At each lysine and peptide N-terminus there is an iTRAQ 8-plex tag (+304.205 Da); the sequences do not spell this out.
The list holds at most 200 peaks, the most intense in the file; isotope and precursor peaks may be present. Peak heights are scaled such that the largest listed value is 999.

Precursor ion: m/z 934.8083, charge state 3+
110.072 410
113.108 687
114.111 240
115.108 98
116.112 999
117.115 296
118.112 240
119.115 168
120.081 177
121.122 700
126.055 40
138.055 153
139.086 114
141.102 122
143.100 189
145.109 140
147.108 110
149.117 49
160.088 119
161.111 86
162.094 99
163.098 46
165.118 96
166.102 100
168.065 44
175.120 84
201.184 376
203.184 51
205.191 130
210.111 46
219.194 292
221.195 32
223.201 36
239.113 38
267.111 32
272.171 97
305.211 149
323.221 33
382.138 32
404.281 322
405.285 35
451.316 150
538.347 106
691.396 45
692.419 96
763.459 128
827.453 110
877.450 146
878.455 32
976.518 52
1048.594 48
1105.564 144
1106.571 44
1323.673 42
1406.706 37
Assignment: VTGEADVEFATHEDAVAAM(+15.99)SK
Confidence: probable
Modified residues: oxidation on M19 | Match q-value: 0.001 | Source protein: Heterogeneous nuclear ribonucleoprotein H1 (A0A3Q1G668) | Position in protein: 291-311 | Species: Acanthochromis polyacanthus | Precursor neutral mass: 2801.403 Da | Residues the ladder does not order: T2-E4, A5-D6, F9-A10, T11-V16, A17-M19
Fragment assignments: 110.072 = imm(H); 113.108 = reporter; 114.111 = reporter; 115.108 = reporter; 116.112 = reporter; 117.115 = reporter; 118.112 = reporter; 119.115 = reporter; 121.122 = reporter; 305.211 = cleaved tag; 404.281 = b1; 405.285 = b1 isotope; 451.316 = y1; 538.347 = y2; 691.396 = b4; 692.419 = y4-CH4SO; 763.459 = y5-CH4SO; 827.453 = y5; 877.450 = b6; 878.455 = b6 isotope; 976.518 = b7; 1048.594 = y8-CH4SO; 1105.564 = b8; 1106.571 = b8 isotope; 1323.673 = b10; 1406.706 = b11-H2O

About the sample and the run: Sample: Acanthochromis polyacanthus. The peptides result from digestion with trypsin. Source instrument: Q Exactive HF.